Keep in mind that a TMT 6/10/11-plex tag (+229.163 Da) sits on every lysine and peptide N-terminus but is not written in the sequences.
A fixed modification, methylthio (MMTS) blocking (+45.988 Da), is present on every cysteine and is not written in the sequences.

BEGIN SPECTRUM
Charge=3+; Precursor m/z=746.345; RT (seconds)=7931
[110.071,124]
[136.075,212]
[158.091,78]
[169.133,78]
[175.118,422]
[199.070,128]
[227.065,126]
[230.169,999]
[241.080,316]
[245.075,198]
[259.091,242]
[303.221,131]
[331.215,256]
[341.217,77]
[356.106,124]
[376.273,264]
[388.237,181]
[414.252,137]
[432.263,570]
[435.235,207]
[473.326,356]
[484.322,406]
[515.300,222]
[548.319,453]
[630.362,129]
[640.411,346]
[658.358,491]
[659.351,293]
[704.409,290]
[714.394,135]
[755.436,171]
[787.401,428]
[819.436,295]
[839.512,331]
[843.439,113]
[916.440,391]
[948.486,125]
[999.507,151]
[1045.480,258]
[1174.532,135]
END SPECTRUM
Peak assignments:
175.118 y1
435.235 y3
548.319 y4
704.409 y6
819.436 y7
948.486 y8
331.215 b1
432.263 b2
658.358 b4
787.401 b5
916.440 b6
1045.480 b7
1174.532 b8
158.091 y1-NH3
484.322 y4-CH4SO
630.362 y5-NH3
640.411 y6-CH4SO
755.436 y7-CH4SO
999.507 y9-CH4SO
414.252 b2-H2O
303.221 a1
227.065 int(ED-H2O)
241.080 int(EE-H2O)
245.075 int(ED)
259.091 int(EE)
230.169 whole tag
Sequences that fit: {"TTPEEEEEDEDGVIM(+15.99)IR": "confident"}
Formula: C89[13C]4H150N21[15N]O39S | Monoisotopic mass: 2236.0256 Da | Explained intensity: 75% | Bonds covered: 13 of 16 | Protein match: Sodium/hydrogen exchanger 1 (Slc9a1, P26431) | Protein positions: 754-770 | Species: Rattus norvegicus | Neutral mass: 2236.013 Da

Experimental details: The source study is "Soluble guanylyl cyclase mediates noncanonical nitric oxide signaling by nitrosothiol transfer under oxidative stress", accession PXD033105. Species in the dataset: Mus musculus and Rattus norvegicus. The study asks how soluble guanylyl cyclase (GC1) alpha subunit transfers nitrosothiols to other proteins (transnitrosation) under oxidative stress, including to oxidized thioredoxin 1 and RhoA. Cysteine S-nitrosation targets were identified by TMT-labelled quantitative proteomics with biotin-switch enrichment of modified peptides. Proteins were proteolysed with trypsin. Analysis was carried out on Q Exactive HF.